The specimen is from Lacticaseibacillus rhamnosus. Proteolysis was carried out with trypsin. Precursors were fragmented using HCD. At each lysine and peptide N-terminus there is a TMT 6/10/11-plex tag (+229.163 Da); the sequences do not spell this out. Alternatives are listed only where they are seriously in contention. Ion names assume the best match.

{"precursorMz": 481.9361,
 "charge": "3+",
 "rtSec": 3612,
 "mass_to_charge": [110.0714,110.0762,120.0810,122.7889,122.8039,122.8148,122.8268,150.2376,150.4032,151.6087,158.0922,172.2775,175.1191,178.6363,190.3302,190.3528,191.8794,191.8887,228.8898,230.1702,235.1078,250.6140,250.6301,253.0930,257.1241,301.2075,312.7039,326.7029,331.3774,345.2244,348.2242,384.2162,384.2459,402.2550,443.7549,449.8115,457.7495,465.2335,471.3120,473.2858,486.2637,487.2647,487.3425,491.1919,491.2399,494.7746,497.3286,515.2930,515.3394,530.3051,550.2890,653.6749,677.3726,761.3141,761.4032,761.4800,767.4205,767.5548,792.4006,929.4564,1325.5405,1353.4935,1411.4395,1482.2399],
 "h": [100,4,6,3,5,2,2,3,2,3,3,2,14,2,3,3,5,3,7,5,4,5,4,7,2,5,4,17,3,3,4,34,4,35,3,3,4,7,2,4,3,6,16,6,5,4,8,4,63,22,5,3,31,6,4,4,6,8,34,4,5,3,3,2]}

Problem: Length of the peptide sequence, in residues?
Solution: Residue count: 11.

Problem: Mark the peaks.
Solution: y1 175.1191, y3 345.2244, y4 473.2858, y5 530.3051, y6 677.3726, y7 792.4006, y8 929.4564, y8++ 465.2335, b1 301.2075, b2 402.2550, b3 515.3394, b4++ 326.7029, b5 767.4205, b5++ 384.2162, b6++ 457.7495, b7++ 486.2637, b8++ 550.2890, y1-NH3 158.0922, b2-H2O 384.2459, b3-H2O 497.3286, a3 487.3425, internal-HD 253.0930, internal-GQA 257.1241, imm. H 110.0714, imm. F 120.0810, tag ion 230.1702

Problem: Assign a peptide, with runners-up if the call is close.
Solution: ATIHDFGQAVR
Chance of being right: 99%